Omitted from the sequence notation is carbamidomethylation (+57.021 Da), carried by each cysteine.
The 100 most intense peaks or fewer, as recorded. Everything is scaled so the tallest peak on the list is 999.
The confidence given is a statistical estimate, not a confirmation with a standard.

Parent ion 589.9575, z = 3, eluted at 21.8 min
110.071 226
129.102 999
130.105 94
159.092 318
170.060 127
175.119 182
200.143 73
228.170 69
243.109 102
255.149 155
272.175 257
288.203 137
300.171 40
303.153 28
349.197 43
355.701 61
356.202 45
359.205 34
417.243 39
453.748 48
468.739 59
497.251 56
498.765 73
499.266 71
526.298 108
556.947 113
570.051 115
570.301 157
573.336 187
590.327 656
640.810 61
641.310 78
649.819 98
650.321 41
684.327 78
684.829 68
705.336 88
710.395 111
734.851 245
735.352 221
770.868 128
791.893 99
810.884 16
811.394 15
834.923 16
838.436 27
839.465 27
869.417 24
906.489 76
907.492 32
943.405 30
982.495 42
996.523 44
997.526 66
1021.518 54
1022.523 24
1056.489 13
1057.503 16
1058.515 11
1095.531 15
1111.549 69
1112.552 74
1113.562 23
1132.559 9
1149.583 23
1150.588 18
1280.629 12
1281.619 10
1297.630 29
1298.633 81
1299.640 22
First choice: WLTSMQDHSRPPQGK (prob. 99%)
Mods: none
Error: -0.9 ppm
Share of listed intensity explained: 45%
Cleavages seen: 7 of 14
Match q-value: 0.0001
Protein: Gem-associated protein 5 (GEMIN5, Q8TEQ6)
Protein positions: 710-724
Protein's organism: Homo sapiens
Order not fixed by the main ion series: W1-L2, H8-R10, P11-K15
Peaks accounted for:
110.071  H immonium
129.102  y1-H2O
130.105  y1-H2O iso1
159.092  W immonium
272.175  a2
300.171  b2
453.748  y8(2+)
526.298  y5
640.810  y11(2+)
641.310  y11(2+) iso1
684.327  y12(2+)
684.829  y12(2+) iso1
734.851  y13(2+)
735.352  y13(2+) iso1
906.489  y8
907.492  y8 iso1
1021.518  y9
1022.523  y9 iso1
1132.559  y10-NH3
1149.583  y10
1150.588  y10 iso1

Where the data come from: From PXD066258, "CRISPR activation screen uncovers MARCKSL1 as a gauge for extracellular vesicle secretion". Biological source: Homo sapiens. Digestion protease: trypsin. Acquired with HCD fragmentation.